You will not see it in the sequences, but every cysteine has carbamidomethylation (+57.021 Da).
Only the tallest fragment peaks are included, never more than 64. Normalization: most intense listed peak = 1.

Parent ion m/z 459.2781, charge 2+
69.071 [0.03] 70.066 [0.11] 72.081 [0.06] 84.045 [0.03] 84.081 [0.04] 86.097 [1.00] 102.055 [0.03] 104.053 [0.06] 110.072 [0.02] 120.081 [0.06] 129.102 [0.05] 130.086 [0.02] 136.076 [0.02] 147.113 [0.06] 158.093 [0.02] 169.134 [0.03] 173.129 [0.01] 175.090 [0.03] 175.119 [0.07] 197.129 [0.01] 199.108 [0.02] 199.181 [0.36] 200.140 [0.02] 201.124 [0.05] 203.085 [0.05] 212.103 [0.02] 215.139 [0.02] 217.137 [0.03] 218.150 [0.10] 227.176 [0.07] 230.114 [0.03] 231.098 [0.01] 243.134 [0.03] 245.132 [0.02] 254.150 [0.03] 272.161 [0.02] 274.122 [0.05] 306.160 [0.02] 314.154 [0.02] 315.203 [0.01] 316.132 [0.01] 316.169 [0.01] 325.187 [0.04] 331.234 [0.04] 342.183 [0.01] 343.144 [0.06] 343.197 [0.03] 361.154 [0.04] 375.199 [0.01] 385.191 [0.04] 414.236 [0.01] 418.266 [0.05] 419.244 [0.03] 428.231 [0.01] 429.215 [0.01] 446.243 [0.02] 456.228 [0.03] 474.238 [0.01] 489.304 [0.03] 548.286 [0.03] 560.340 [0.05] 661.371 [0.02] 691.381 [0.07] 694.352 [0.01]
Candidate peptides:
- IIMAASLAK (0.99)
Elemental formula: C41H76N10O11S
Calculated mass: 916.5416 Da
Share of listed intensity explained: 70%
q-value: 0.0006
Organism: Staphylococcus aureus
Precursor neutral mass: 916.542 Da
Termini: one end was not made by the enzyme
Order not shown by the fragments: none
Fragment annotation: 84.081 is immonium K-17; 86.097 is immonium L/I; 104.053 is immonium M; 129.102 is y1-18; 130.086 is y1-17; 147.113 is y1; 175.090 is int MA-28; 199.181 is a2; 200.140 is y2-18; 201.124 is y2-17; 203.085 is int MA; 212.103 is int AAS-18; 217.137 is int IM-28; 218.150 is y2; 227.176 is b2; 230.114 is int AAS; 245.132 is int IM; 272.161 is y6-17^2; 274.122 is int MAA; 316.169 is int IMA; 331.234 is y3; 343.197 is int AASL; 361.154 is int MAAS; 418.266 is y4; 489.304 is y5; 560.340 is y6; 691.381 is y7

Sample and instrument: Source species: Staphylococcus aureus. Sample conditions: strain: SA191REV (sequence type 239); material: cells; medium: LB. Protease for the digest: trypsin. The mass spectrometer was Q Exactive HF.